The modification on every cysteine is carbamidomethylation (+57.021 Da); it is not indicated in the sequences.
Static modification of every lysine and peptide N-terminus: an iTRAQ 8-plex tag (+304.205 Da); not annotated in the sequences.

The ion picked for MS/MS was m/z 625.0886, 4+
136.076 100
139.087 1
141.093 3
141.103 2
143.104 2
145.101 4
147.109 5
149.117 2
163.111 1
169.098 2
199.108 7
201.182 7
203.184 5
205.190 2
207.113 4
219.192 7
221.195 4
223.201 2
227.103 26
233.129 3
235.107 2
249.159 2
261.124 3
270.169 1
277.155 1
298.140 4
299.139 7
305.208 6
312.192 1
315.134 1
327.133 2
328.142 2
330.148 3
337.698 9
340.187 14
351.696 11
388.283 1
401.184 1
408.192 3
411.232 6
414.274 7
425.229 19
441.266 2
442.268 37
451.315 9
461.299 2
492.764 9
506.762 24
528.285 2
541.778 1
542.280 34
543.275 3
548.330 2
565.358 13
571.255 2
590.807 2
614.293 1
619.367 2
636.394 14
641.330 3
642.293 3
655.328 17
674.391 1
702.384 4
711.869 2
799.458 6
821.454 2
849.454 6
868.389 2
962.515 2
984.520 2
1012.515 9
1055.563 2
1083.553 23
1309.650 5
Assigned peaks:
| m/z | ion |
|---|---|
| 136.076 | immonium Y |
| 141.103 | int. AP-CO |
| 169.098 | int. AP |
| 199.108 | int. PE-CO |
| 207.113 | int. YA-CO |
| 227.103 | int. PE |
| 233.129 | int. PY-CO |
| 235.107 | int. YA |
| 249.159 | int. LY-CO |
| 261.124 | int. PY |
| 277.155 | int. LY |
| 298.140 | int. APE |
| 299.139 | int. YY-CO |
| 327.133 | int. YY |
| 340.187 | int. PEL |
| 351.696 | b3^2 |
| 408.192 | int. PYF |
| 414.274 | a1 |
| 425.229 | b4^2 |
| 442.268 | b1 |
| 451.315 | y1 |
| 506.762 | b5^2 |
| 542.280 | b6^2 |
| 548.330 | y2-NH3 |
| 565.358 | y2 |
| 571.255 | int. PYFY |
| 590.807 | b7^2 |
| 619.367 | y3-NH3 |
| 636.394 | y3 |
| 642.293 | int. PYFYA |
| 655.328 | b8^2 |
| 674.391 | a3 |
| 702.384 | b3 |
| 711.869 | b9^2 |
| 799.458 | y4 |
| 821.454 | a4 |
| 849.454 | b4 |
| 962.515 | y5 |
| 984.520 | a5 |
| 1012.515 | b5 |
| 1055.563 | a6 |
| 1083.553 | b6 |
| 1309.650 | b8 |
Proposed peptide: HPYFYAPELLYYANK, probability 99%
PTMs: only the fixed ones
Precursor mass error: -2.0 ppm
Matched intensity: 81%
Cleavages seen: 13 of 14
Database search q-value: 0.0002

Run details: Material from Capra hircus was analysed. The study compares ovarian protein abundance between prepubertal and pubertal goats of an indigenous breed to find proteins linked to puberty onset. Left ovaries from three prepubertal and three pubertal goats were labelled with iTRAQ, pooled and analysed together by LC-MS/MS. Proteolysis was carried out with trypsin. These spectra were measured on Q Exactive HF.